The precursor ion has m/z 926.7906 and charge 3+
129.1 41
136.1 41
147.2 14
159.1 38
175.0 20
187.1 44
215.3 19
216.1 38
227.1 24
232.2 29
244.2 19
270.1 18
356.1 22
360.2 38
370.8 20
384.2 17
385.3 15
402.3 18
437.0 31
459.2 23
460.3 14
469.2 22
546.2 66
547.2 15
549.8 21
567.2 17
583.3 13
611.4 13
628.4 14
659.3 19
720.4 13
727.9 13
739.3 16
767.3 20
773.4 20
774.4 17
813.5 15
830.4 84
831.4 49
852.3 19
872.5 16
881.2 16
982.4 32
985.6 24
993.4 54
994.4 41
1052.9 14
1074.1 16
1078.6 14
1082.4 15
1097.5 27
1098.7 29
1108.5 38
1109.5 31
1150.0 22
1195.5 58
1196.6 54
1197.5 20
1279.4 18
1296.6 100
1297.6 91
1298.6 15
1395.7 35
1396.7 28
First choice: SVTNPEELGGLASQVTSDYGNLSVQGR
Certainty: high
Not ruled out: none found
Mods: none
Calculated mass: 2777.3468 Da
Precursor mass error: +1.1 ppm
Matched intensity: 63%
Bonds covered: 16 of 26
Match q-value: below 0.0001
Measured neutral mass: 2777.350 Da
Order not shown by the fragments: S1-V2, T3-N4, P5-L11, A12-Q14
Peak assignments: 1296.6: y(12); 1297.6: y(12) iso1; 830.4: y(8); 546.2: y(5); 1195.5: y(11); 993.4: y(9); 1196.6: y(11) iso1; 831.4: y(8) iso1; 187.1: b(2); 136.1: imm. Y; 994.4: y(9) iso1; 1108.5: y(10); 360.2: y(3); 159.1: a(2); 1395.7: y(13); 1109.5: y(10) iso1; 232.2: y(2); 1396.7: y(13) iso1; 1097.5: b(11); 459.2: y(4); 773.4: y(7); 175.0: y(1); 659.3: y(6); 852.3: b(8)-H2O; 270.1: b(3)-H2O; 402.3: b(4); 384.2: b(4)-H2O; 739.3: b(7)-H2O; 547.2: y(5) iso1; 628.4: b(13)^2 or b(6)

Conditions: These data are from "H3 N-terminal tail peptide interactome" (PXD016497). Species of origin: Xenopus laevis. Sample conditions: material: egg extract; extract: biotinylated H3.3 N-terminal tail peptide pull-down, streptavidin beads. For digestion, trypsin was used. Tandem mass spectra were obtained on Orbitrap Fusion by means of HCD fragmentation. Fragments were measured at unit resolution, so match them within 0.5 m/z.